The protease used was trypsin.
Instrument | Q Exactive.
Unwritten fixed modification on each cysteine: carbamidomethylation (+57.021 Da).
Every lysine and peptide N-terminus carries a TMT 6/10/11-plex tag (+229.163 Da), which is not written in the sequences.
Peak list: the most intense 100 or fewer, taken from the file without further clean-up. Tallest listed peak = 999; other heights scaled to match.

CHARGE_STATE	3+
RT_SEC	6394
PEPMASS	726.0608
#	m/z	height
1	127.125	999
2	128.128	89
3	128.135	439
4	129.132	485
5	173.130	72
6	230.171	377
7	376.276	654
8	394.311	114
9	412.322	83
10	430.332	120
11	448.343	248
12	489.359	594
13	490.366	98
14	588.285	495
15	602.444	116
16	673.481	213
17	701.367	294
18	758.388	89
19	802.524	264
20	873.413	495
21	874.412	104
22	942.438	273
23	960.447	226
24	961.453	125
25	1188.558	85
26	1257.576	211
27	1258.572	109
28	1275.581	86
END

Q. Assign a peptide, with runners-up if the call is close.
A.
1) NEDLGDSLDSVEALLK - 99%

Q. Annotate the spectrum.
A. 376.28 [y1], 489.36 [y2], 602.44 [y3], 673.48 [y4], 802.52 [y5], 588.29 [b3], 701.37 [b4], 758.39 [b5], 873.41 [b6], 960.45 [b7], 1188.56 [b9], 1275.58 [b10], 942.44 [b7-H2O], 1257.58 [b10-H2O], 230.17 [intact tag], 127.13 [reporter], 128.13 [reporter], 128.14 [reporter], 129.13 [reporter], 490.37 [y2 13C], 874.41 [b6 13C], 961.45 [b7 13C], 1258.57 [b10-H2O 13C]